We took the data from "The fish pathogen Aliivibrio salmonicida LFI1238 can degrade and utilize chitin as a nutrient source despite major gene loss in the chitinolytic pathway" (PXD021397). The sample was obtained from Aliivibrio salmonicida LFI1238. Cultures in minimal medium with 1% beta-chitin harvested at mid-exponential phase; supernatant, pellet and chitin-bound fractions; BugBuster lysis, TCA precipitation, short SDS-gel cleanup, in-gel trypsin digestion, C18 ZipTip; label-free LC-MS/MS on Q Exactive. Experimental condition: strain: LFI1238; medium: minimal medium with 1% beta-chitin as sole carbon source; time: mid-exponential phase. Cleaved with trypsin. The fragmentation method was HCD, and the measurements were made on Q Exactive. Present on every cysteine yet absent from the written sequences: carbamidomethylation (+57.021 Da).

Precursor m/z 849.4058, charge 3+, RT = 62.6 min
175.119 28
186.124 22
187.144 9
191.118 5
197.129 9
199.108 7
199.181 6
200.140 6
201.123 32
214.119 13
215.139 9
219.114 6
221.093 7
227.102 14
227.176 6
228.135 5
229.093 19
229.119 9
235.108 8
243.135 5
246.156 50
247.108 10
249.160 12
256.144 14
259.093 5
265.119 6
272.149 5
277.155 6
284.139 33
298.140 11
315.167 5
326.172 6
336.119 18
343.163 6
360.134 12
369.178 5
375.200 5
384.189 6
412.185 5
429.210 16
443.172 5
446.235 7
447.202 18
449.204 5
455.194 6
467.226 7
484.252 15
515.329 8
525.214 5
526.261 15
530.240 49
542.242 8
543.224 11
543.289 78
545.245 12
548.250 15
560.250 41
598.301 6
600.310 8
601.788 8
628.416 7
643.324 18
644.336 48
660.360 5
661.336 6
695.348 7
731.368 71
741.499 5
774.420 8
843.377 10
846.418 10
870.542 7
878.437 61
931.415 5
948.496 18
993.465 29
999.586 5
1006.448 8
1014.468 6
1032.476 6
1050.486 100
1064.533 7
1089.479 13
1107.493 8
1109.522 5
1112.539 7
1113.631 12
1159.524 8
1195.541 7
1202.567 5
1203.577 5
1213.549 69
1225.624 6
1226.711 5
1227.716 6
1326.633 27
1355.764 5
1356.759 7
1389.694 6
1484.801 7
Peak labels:
175.119: y1
246.156: y2
375.200: y3
446.235: y4
543.289: y5
272.149: y5++
644.336: y6
731.368: y7
878.437: y8
993.465: y9
1050.486: y10
1213.549: y11
1326.633: y12
201.123: b2
315.167: b3
429.210: b4
560.250: b5
843.377: b7
1006.448: b8
1107.493: b9
526.261: y5-NH3
1032.476: y10-H2O
1195.541: y11-H2O
298.140: b3-NH3
412.185: b4-NH3
542.242: b5-H2O
543.224: b5-NH3
1089.479: b9-H2O
1202.567: b10-H2O
186.124: int. VN-CO
187.144: int. TI-CO
197.129: int. TI-H2O
199.108: int. TP
199.181: int. IL-CO
214.119: int. VN
215.139: int. TI
221.093: int. YG
227.176: int. IL
229.093: int. NN
235.108: int. FS
247.108: int. YT-H2O
249.160: int. LY-CO
256.144: int. PW-CO
265.119: int. YT
277.155: int. LY
284.139: int. PW
336.119: int. YGD
360.134: int. NNM
369.178: int. PAEA
447.202: int. PWY
449.204: int. LYGD
548.250: int. PWYT
661.336: int. PWYTI
774.420: int. PWYTIL
1203.577: b10-H2O isotope
Candidate: TVNNMPWYTILYGDFSTPAEAR
Estimated probability: 99%
Modified residues: none; Elemental formula: C116H168N28O35S; Calculated monoisotopic mass: 2545.1948 Da; Matched intensity: 74%; Bond coverage: 19 of 21; Taxon: Aliivibrio salmonicida; Measured neutral mass: 2545.196 Da; Stretches of unproven order: T1-V2, P6-W7